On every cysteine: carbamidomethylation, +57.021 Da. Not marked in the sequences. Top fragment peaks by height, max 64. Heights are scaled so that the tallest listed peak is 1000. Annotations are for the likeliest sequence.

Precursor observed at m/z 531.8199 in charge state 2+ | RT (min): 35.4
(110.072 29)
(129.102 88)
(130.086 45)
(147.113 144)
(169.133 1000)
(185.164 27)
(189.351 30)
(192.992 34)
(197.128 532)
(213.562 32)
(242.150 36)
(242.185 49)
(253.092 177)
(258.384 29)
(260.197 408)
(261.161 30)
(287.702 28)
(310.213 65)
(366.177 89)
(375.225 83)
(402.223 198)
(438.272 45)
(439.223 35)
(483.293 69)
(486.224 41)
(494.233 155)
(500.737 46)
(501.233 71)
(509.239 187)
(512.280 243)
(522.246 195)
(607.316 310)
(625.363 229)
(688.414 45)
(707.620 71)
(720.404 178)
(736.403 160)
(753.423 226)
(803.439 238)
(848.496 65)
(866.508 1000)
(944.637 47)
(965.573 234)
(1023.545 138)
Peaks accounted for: [(147.113, "y1"), (260.197, "y2"), (375.225, "y3"), (512.280, "y4"), (625.363, "y5"), (753.423, "y6"), (866.508, "y7"), (965.573, "y8"), (483.293, "y8++"), (197.128, "b2"), (310.213, "b3"), (438.272, "b4"), (688.414, "b6"), (803.439, "b7"), (402.223, "b7++"), (129.102, "y1-H2O"), (130.086, "y1-NH3"), (242.185, "y2-H2O"), (736.403, "y6-NH3"), (848.496, "y7-H2O"), (169.133, "a2"), (242.150, "int(LQ)"), (253.092, "int(HD)"), (366.177, "int(LHD)"), (494.233, "int(QLHD)"), (110.072, "Imm-H")]
Peptide call: PVLQLHDLK (very strong)
PTMs: none; Calculated mass: 1061.6233 Da; Error: +1.8 ppm; Explained intensity: 79%; Bonds covered: 8 of 8; From protein: Cell surface glycoprotein MUC18 (MCAM, P43121); Protein positions: 390-398; Order taken from the database: none

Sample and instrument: The sample originates from Homo sapiens. Ions fragmented via HCD.